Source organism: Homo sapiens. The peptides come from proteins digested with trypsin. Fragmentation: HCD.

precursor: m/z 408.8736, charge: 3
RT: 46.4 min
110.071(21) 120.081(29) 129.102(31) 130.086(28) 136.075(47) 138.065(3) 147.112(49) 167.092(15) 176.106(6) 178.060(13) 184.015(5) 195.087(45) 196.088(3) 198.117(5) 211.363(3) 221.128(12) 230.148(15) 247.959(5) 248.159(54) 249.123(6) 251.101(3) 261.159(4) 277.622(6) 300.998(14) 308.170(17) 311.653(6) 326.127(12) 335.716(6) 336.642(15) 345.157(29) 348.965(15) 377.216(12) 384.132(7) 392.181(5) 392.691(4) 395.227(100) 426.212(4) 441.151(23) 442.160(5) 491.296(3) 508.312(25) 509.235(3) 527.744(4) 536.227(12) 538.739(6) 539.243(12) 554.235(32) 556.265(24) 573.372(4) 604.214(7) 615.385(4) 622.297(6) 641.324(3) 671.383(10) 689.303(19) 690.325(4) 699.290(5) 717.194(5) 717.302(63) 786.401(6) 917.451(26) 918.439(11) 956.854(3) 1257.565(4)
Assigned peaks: [(147.112, "y1"), (248.159, "y2"), (395.227, "y3"), (198.117, "y3++"), (508.312, "y4"), (671.383, "y5"), (786.401, "y6"), (917.451, "y7"), (556.265, "y9++"), (308.170, "b3"), (554.235, "b5"), (277.622, "b5++"), (717.302, "b6"), (129.102, "y1-H2O"), (130.086, "y1-NH3"), (230.148, "y2-H2O"), (377.216, "y3-H2O"), (536.227, "b5-H2O"), (699.290, "b6-H2O"), (689.303, "a6"), (167.092, "internal GH-CO"), (195.087, "internal GH"), (221.128, "internal FT-CO"), (249.123, "internal FT"), (261.159, "internal LF"), (326.127, "internal GHM"), (384.132, "internal HMD"), (392.181, "internal DYL"), (441.151, "internal GHMD"), (110.071, "immonium H"), (120.081, "immonium F"), (136.075, "immonium Y"), (196.088, "internal GH isotope")]
Proposed peptide: LGHMDYLFTK
How sure: 99%
Mods: none
Formula: C57H85N13O15S
Precursor mass error: -1.6 ppm
Intensity explained: 78%
Bonds covered: 8 of 9
Protein: Uroplakin-1a (UPK1A, O00322)
Protein positions: 207-216
Protein's organism: Homo sapiens